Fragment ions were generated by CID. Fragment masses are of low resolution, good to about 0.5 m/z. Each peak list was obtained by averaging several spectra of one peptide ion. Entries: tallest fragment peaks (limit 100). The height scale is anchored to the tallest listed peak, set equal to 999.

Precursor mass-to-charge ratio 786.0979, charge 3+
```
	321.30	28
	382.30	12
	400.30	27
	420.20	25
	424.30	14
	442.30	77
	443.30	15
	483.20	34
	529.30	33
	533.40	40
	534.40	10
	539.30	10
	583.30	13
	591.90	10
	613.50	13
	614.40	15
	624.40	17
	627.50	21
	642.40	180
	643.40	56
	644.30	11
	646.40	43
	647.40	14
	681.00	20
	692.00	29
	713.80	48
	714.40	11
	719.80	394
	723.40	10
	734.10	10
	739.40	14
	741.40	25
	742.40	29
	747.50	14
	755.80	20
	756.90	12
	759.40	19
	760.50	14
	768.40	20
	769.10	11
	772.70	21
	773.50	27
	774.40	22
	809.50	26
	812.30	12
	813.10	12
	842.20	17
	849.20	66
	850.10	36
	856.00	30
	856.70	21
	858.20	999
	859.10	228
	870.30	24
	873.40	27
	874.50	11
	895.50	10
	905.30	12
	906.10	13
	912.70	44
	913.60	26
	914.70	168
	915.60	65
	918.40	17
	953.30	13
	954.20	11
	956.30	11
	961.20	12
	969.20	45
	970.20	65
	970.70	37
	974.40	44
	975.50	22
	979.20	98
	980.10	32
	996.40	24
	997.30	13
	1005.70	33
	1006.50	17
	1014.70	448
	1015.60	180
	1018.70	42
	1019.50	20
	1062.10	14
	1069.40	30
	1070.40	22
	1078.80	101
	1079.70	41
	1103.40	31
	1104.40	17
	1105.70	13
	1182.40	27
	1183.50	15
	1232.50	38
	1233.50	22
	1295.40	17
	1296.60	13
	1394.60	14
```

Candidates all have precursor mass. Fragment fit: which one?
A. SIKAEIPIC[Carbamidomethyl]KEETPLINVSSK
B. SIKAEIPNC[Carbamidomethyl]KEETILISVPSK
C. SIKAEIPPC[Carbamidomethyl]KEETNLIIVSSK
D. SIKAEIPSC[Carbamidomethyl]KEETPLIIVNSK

SIKAEIPPC[Carbamidomethyl]KEETNLIIVSSK, candidate C. Looking at matched b and y ions, we get 19 for A, 14 for B, 31 for C and 15 for D.

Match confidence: high, 99%
Ion assignments: y3 321.30; y4 420.20; y5 533.40; y6 646.40; y8 873.40; y12²⁺ 681.00; y14²⁺ 809.50; y15²⁺ 858.20; y16²⁺ 914.70; y17²⁺ 979.20; y18²⁺ 1014.70; y19²⁺ 1078.80; y19³⁺ 719.80; b4 400.30; b5 529.30; b6 642.40; b9 996.40; b11²⁺ 627.50; b12²⁺ 692.00; b15²⁺ 856.00; b16²⁺ 912.70; b17²⁺ 969.20; b18²⁺ 1018.70; y7-H2O 741.40; y5 M+1 534.40; b6 M+1 643.40; y6 M+1 647.40; y8 M+1 874.50; b9 M+1 997.30